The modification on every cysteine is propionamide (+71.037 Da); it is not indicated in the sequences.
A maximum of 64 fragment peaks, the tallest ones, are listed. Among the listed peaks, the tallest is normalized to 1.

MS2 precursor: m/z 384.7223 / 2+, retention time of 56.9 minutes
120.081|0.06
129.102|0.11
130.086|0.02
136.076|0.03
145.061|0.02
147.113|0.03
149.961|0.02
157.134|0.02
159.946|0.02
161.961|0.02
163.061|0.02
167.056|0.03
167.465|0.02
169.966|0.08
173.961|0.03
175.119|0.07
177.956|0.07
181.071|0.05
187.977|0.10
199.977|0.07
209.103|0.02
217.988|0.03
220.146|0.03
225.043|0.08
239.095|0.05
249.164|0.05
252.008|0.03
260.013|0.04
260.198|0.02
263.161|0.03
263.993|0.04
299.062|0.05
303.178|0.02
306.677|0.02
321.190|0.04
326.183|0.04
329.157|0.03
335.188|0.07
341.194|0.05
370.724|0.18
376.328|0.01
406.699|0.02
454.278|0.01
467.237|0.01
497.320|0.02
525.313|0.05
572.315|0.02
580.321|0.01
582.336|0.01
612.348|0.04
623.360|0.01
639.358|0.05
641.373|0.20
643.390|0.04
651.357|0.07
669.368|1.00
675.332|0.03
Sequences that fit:
* VSHGQIK [75%]
* VSGHQIK [5%]
* another sequence or form [20%]
Peak assignments for the leading candidate: 129.102: y1-H2O, 130.086: y1-NH3, 147.113: y1, 260.198: y2, 326.183: y6-H2O^2+, 335.188: y6^2+, 582.336: y5, 651.357: y6-H2O, 669.368: y6

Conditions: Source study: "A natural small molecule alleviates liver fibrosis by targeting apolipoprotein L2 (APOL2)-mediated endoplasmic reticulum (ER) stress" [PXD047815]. The specimen is from Homo sapiens. Conditions of this sample: strain: LX-2; material: cell lysate; treatment: TGF-β1. Digestion protease: trypsin. Recorded with HCD fragmentation (instrument: Q Exactive).